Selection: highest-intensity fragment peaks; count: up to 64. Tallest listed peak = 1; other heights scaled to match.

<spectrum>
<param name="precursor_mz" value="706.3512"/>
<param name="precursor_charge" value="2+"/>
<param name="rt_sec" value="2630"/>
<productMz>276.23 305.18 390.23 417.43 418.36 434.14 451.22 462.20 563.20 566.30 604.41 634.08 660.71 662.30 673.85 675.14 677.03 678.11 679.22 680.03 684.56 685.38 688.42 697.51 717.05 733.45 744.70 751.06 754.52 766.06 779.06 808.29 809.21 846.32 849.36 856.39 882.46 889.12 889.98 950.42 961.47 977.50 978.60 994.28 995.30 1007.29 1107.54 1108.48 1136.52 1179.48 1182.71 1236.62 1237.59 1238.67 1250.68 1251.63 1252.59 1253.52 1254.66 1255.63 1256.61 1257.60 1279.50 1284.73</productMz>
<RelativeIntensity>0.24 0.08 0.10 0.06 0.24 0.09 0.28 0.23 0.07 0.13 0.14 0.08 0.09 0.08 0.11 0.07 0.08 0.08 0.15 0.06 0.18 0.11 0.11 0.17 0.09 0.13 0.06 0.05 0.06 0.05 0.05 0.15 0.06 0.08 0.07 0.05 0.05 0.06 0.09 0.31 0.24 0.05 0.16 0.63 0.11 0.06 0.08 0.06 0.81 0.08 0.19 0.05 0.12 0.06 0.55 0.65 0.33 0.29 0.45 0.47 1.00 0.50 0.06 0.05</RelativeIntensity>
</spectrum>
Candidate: (+304.21)-LWGC(+57.02)EGETR - 0.99
PTMs: a TMTpro tag on the N-terminus and carbamidomethylation on C4 | Mass error: -0.6 ppm
Identified fragments:
ion	m/z
y2	276.23
y4	462.20
y7	808.29
y8	994.28
b1	418.36
b2	604.41
b5	950.42
b7	1136.52
b8	1237.59
y8-17	977.50
a1	390.23
p-18^2	697.51
y7 isotope	809.21
y8 isotope	995.30
b8 isotope	1238.67

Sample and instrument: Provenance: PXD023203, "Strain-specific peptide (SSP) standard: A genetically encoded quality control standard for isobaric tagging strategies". The sample material stems from Mus musculus. enzyme=trypsin. Instrument used: Orbitrap Eclipse. Fragmentation used: CID. Low-resolution MS/MS; allow 0.5 m/z on fragment masses.